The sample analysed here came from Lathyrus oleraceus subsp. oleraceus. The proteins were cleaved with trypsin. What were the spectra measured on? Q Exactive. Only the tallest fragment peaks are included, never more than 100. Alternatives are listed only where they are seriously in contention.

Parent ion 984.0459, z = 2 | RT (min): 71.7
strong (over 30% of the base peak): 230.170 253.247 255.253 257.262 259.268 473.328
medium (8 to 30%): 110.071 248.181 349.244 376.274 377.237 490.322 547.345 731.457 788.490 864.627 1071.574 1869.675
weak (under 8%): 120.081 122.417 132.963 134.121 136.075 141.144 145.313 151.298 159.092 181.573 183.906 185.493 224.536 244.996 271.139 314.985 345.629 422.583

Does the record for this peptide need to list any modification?
Yes, it bears a TMT 6/10/11-plex tag on the N-terminus and a TMT 6/10/11-plex tag on K15.

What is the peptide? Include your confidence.
[TMT6plex]-FIGIAGAASTMMNPK[TMT6plex], 99%

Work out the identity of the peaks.
120.081: immonium F, 230.170: cleaved tag, 271.139: int(AGAA), 349.244: a1, 376.274: y1, 377.237: b1, 473.328: y2, 490.322: b2, 547.345: b3, 731.457: b5, 788.490: b6

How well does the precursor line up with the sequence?
The theoretical m/z is 984.0466, which gives an error of -0.7 ppm.

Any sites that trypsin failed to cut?
No missed cleavages.